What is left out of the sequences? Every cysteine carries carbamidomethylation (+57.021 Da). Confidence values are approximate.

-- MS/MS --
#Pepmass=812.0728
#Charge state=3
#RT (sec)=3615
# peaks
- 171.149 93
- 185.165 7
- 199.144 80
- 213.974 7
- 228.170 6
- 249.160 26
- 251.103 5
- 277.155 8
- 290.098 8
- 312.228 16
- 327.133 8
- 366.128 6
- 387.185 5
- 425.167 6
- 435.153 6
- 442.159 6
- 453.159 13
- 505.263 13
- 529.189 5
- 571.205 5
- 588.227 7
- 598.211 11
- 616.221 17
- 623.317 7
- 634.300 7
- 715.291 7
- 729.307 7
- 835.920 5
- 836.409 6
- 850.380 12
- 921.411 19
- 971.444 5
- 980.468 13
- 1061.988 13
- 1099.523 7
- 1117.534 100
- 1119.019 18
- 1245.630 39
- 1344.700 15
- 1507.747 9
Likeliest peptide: VVLYSSDYYVKPVASEETQEK
Reliability: near certain, 99%
Calculated monoisotopic mass: 2433.1951 Da
Error: +0.6 ppm
Bonds covered: 12 of 20
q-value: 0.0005
Protein match: S-arrestin (Sag, P20443)
Taxon: Mus musculus
Precursor neutral mass: 2433.197 Da
Labelled peaks: 505.263 is y4, 634.300 is y5, 850.380 is y7, 921.411 is y8, 1117.534 is y10, 1245.630 is y11, 623.317 is y11²⁺, 1344.700 is y12, 1507.747 is y13, 835.920 is y14²⁺, 980.468 is y17²⁺, 1061.988 is y18²⁺, 199.144 is b2, 312.228 is b3, 387.185 is y3-NH3, 1099.523 is y10-H2O, 971.444 is y17-H2O²⁺, 171.149 is a2, 228.170 is int VK, 249.160 is int LY-CO, 251.103 is int YS, 277.155 is int LY, 290.098 is int SSD, 327.133 is int YY, 366.128 is int SDY, 442.159 is int DYY, 453.159 is int YSSD, 529.189 is int SDYY

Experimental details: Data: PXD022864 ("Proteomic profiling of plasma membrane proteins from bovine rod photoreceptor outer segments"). Organisms in this study: Bos taurus and Mus musculus. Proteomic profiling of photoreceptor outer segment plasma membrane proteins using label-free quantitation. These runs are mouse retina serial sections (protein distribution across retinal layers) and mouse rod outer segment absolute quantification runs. Recorded for this sample: material: retina serial section; section number: 1. The proteins were cleaved with trypsin. Precursors were fragmented using HCD; instrument: Q Exactive HF.